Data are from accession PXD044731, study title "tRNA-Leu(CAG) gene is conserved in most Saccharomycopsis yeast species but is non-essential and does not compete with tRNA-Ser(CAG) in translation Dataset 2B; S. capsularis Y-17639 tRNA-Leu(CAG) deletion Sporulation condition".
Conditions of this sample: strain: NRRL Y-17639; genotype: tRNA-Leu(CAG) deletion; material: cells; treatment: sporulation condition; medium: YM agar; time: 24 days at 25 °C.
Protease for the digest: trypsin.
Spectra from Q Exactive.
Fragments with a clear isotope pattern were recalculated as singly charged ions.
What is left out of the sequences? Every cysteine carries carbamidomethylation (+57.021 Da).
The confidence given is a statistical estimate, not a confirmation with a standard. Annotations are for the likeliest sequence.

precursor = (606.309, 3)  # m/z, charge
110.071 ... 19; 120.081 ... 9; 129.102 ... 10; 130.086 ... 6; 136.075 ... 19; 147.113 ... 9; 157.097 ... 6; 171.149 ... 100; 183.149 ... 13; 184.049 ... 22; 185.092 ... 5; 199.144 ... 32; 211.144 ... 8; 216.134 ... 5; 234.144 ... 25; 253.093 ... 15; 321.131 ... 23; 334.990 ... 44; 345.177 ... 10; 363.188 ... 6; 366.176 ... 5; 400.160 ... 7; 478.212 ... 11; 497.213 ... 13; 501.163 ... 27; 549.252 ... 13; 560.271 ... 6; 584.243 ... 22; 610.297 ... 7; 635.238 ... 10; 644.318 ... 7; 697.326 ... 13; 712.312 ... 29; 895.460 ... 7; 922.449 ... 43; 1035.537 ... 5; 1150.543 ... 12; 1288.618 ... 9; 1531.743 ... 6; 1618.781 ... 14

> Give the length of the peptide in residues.
The peptide is 16 residues long.

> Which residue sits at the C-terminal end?
Lysine, i.e. K.

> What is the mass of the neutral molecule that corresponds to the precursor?
Subtract 1.00728 from the m/z and multiply the result by 3: 1815.905 Da.

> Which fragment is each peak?
147.113 (y1), 234.144 (y2), 363.188 (y3), 478.212 (y4), 549.252 (y5), 712.312 (y6), 922.449 (y8), 1035.537 (y9), 644.318 (y11++), 1531.743 (y13), 1618.781 (y14), 199.144 (b2), 895.460 (b8), 129.102 (y1-H2O), 130.086 (y1-NH3), 216.134 (y2-H2O), 345.177 (y3-H2O), 171.149 (a2), 157.097 (int(SP-CO)), 183.149 (int(IP-CO)), 185.092 (int(SP)), 211.144 (int(IP)), 253.093 (int(HD)), 366.176 (int(HDI)), 400.160 (int(FHD)), 497.213 (int(PFHD)), 560.271 (int(PLYAD)), 610.297 (int(PFHDI)), 110.071 (imm(H)), 120.081 (imm(F)), 136.075 (imm(Y))

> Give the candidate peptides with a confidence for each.
VVSPFHDIPLYADESK
Probability correct: 0.99

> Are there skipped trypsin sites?
The peptide contains none.

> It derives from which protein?
Inorganic pyrophosphatase (DASC09_063420, A0AAV5QVN7, Saccharomycopsis crataegensis), residues 26 to 41.

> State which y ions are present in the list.
y1, y2, y3, y4, y5, y6, y8, y9, y11, y13 and y14.

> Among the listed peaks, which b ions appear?
b2 and b8.